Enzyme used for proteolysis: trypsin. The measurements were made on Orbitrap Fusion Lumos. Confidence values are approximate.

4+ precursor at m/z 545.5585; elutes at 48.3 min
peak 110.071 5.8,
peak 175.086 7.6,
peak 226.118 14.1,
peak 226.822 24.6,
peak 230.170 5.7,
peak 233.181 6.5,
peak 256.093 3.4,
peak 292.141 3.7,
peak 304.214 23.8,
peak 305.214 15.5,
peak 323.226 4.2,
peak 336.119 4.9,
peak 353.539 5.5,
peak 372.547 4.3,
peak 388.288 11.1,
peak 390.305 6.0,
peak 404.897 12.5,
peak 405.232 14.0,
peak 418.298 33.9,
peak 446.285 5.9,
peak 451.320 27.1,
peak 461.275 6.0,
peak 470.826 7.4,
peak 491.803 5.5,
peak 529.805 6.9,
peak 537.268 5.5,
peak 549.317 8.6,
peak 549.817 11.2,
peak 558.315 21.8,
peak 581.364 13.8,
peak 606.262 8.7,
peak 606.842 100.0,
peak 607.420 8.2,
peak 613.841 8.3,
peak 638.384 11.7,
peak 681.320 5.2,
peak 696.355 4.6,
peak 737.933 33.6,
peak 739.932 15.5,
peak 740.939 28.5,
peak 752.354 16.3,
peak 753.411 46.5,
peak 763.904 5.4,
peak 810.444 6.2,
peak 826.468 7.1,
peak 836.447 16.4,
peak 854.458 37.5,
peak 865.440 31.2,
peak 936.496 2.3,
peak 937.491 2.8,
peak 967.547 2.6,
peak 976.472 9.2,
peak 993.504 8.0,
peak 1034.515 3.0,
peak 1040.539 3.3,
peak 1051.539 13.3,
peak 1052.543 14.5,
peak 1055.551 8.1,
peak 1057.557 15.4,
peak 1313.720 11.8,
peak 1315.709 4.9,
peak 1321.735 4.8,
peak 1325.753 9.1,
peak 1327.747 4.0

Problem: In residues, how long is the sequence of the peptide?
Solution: Number of residues: 14.

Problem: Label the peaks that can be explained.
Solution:
- 606.842: y8²⁺
- 753.411: b4
- 854.458: b5
- 418.298: b1
- 304.214: y2²⁺
- 558.315: y7²⁺
- 836.447: b5-H2O
- 305.214: cleaved tag
- 405.232: y8³⁺ iso1
- 581.364: b2
- 404.897: y8³⁺
- 638.384: b3
- 1325.753: y9
- 606.262: int. PGHQAD
- 607.420: y2
- 826.468: a5
- 529.805: y6²⁺
- 461.275: y5²⁺
- 390.305: a1
- 110.071: immonium H
- 353.539: y6³⁺
- 336.119: int. YGD
- 372.547: y7³⁺
- 292.141: int. PGH
- 967.547: b6

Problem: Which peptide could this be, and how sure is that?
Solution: [TMTpro]-IYGDTIPGHQADK[TMTpro]R (99%)

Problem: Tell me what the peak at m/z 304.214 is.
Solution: The peak at m/z 304.214 comes from y2²⁺, that is, the last 2 residues (KR), charge 2+.

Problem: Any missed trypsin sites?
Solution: No cut occurred after K13, so the count is 1.

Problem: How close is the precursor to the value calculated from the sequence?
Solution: The m/z calculates to 545.5583, so the error is +0.3 ppm.